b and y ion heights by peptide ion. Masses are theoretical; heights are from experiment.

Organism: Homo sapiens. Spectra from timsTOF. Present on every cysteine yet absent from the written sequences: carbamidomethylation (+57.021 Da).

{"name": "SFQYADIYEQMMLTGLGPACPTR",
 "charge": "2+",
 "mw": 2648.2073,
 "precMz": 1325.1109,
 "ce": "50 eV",
 "moz": [373.219,701.340,758.361,825.378,1142.599],
 "rel_int": [87,81,56,56,100],
 "ann": ["y3","y6","y7","b7","y11"]}

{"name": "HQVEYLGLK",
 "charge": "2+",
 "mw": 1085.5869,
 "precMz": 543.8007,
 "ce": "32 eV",
 "moz": [260.197,266.125,317.218,365.193,430.302,494.236,593.366,657.299,722.408,770.383,821.477,827.405,940.489,949.535],
 "rel_int": [24,42,33,58,40,30,48,57,19,49,87,55,16,100],
 "ann": ["y2","b2","y3","b3","y4","b4","y5","b5","y6","b6","y7","b7","b8","y8"]}

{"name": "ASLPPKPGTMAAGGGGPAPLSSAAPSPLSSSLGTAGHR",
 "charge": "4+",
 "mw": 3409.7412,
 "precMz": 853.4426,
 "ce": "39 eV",
 "moz": [466.266,598.306,711.390,719.376,841.926,849.483,908.475,946.995,972.486,987.509,1031.040,1059.551,1116.572,1179.619,1360.675,1366.707],
 "rel_int": [46,48,39,96,62,38,79,100,61,40,31,56,41,44,38,36],
 "ann": ["b5","y6","y7","y15²⁺","y18²⁺","b9","b21²⁺","y20²⁺","y10","b23²⁺","y22²⁺","y23²⁺","y25²⁺","b13","y31²⁺","y14"]}

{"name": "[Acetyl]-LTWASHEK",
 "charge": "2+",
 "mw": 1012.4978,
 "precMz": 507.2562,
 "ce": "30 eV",
 "moz": [257.150,276.155,413.214,443.229,500.246,571.283,738.357,757.363,858.410,867.400],
 "rel_int": [32,11,47,11,45,87,12,100,45,11],
 "ann": ["b2","y2","y3","b3","y4","y5","b6","y6","y7","b7"]}

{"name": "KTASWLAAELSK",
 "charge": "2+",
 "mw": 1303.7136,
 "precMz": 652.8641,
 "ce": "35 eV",
 "moz": [234.145,347.229,476.271,547.309,574.298,618.346,687.382,731.430,758.420,829.457,917.509,958.499,1004.541,1071.583,1075.578,1158.615,1176.626],
 "rel_int": [31,63,87,85,21,55,46,100,35,29,31,31,24,34,38,45,60],
 "ann": ["y2","y3","y4","y5","b5","y6","b6","y7","b7","b8","y8","b9","y9","b10","y10","b11","y11"]}

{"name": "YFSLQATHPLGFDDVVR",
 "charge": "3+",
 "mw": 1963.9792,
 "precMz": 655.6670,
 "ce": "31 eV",
 "moz": [311.139,373.256,398.171,488.283,509.272,603.310,628.325,663.844,727.873,750.378,784.415,807.400,827.931,901.465,920.484,1017.536,1154.595],
 "rel_int": [67,23,100,28,50,29,84,65,65,81,75,41,52,57,34,59,34],
 "ann": ["b2","y3","b3","y4","y9²⁺","y5","y11²⁺","y12²⁺","y13²⁺","y6","y14²⁺","y7","y15²⁺","y16²⁺","y8","y9","y10"]}

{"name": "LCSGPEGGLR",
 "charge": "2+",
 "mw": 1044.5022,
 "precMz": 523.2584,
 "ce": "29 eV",
 "moz": [274.122,288.203,361.154,402.246,418.175,531.289,628.341,644.271,685.363,772.395,932.425],
 "rel_int": [29,14,22,21,16,42,28,16,67,100,12],
 "ann": ["b2","y2","b3","y4","b4","y5","y6","b6","y7","y8","y9"]}

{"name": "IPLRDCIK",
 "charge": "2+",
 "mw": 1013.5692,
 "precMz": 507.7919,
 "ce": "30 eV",
 "moz": [420.228,691.356,755.387,804.440,868.471,901.492],
 "rel_int": [37,33,78,39,49,100],
 "ann": ["y3","y5","b6","y6","b7","y7"]}

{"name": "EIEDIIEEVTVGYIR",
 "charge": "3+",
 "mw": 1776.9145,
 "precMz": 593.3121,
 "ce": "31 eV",
 "moz": [372.177,487.203,508.288,600.288,607.356,708.404,713.372,807.472,936.515,971.457,1065.557,1070.525,1178.642],
 "rel_int": [50,81,31,49,42,100,82,47,78,58,48,34,28],
 "ann": ["b3","b4","y4","b5","y5","y6","b6","y7","y8","b8","y9","b9","y10"]}

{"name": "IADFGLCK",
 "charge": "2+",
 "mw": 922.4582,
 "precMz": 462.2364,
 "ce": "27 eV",
 "moz": [300.155,307.143,420.228,477.249,504.245,617.329,624.317,739.344,777.360,810.381],
 "rel_int": [9,20,27,25,20,12,18,77,12,100],
 "ann": ["b3","y2","y3","y4","b5","b6","y5","y6","b7","y7"]}

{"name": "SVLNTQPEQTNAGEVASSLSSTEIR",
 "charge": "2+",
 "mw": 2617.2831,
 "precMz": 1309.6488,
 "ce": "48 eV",
 "moz": [518.293,643.341,692.357,869.436,892.473,979.505,1050.543,1149.611,1283.623,1335.675,1406.712],
 "rel_int": [98,100,46,57,65,64,74,43,41,65,43],
 "ann": ["y4","b6","y6","b8","y8","y9","y10","y11","b12","y13","y14"]}

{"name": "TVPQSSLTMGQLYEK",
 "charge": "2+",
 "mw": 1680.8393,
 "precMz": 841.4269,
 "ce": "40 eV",
 "moz": [513.267,552.303,737.383,868.423,969.471,1082.555,1169.587,1256.619],
 "rel_int": [86,77,32,100,47,96,58,77],
 "ann": ["b5","y4","y6","y7","y8","y9","y10","y11"]}